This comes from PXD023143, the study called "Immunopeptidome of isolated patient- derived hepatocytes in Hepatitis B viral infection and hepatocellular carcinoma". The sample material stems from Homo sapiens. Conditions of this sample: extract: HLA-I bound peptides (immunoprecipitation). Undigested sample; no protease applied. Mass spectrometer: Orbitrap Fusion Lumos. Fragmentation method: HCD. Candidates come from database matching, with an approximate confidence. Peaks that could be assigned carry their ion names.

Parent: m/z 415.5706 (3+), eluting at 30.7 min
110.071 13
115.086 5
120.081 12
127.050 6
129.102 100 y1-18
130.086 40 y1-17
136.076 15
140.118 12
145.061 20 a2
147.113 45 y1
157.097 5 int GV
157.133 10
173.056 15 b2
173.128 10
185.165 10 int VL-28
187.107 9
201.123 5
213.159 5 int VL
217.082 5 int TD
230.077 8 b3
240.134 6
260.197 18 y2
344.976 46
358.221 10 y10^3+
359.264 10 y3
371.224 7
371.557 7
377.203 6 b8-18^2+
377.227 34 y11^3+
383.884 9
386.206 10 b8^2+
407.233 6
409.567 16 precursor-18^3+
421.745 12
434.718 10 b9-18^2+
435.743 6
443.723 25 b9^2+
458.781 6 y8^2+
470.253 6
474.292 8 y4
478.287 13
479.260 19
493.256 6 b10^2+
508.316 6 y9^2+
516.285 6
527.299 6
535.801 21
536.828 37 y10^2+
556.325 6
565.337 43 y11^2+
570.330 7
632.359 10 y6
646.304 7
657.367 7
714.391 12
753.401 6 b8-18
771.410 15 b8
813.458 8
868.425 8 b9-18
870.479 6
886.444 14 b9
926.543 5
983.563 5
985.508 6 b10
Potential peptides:
1. DGGVRKGTDVLK (prob. 0.99)
Chemical formula: C52H93N17O18
Bond coverage: 9 of 11
Organism: Homo sapiens